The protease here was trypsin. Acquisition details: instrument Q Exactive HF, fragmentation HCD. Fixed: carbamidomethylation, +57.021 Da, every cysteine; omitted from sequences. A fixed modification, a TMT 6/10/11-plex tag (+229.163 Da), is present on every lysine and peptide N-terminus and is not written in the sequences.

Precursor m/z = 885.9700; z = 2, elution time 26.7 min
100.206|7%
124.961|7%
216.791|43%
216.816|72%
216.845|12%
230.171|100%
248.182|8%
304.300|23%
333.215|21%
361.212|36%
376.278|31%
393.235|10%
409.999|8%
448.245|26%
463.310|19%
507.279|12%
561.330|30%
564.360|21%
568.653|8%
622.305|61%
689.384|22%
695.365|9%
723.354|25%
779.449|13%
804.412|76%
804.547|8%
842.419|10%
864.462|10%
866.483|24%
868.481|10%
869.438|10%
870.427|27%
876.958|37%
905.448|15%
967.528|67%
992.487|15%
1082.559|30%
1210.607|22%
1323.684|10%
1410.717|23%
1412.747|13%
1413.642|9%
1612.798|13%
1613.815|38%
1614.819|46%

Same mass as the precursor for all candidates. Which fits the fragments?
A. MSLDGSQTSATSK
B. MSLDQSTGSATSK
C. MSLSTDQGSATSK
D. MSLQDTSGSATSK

Answer: D
Matched b and y fragment ions: 9 for A, 13 for B, 11 for C and 17 for D.

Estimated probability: 99%
Peak annotations:
* 376.278 = y1
* 463.310 = y2
* 564.360 = y3
* 779.449 = y6
* 866.483 = y7
* 967.528 = y8
* 1082.559 = y9
* 1210.607 = y10
* 1323.684 = y11
* 1410.717 = y12
* 361.212 = b1
* 448.245 = b2
* 561.330 = b3
* 689.384 = b4
* 804.412 = b5
* 905.448 = b6
* 992.487 = b7
* 333.215 = a1
* 876.958 = prec-H2O++
* 230.171 = intact tag